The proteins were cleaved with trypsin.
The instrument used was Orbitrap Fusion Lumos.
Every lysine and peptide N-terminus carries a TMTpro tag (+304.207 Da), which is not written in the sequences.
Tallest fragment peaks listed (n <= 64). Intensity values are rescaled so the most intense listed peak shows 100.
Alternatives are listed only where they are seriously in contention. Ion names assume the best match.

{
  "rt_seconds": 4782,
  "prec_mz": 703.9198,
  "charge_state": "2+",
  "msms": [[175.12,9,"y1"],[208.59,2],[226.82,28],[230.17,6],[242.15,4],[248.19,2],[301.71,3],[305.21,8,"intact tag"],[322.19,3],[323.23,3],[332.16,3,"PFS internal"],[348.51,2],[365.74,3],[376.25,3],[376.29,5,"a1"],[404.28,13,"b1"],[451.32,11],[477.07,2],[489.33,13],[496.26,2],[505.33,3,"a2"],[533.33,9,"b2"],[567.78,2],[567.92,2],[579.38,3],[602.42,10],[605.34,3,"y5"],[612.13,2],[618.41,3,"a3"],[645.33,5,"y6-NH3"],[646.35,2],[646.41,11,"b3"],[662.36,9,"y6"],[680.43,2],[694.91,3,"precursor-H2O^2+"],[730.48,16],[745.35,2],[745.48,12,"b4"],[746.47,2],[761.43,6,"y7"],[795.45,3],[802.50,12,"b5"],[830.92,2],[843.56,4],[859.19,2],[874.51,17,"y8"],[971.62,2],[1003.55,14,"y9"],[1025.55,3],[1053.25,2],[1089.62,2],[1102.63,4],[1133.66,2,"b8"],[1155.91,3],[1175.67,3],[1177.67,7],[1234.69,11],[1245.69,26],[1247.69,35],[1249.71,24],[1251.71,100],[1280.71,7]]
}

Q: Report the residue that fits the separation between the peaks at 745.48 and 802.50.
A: Subtraction gives 57.02, which matches the residue mass of glycine (G) (57.02).

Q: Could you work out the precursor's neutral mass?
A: Taking the proton mass 1.00728 off the m/z and then multiplying by 2 gives 1405.825 Da.

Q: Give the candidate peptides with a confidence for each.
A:
#1 VELVGPFSVR, secure, 99%

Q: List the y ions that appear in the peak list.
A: y1, y5, y6, y7, y8 and y9.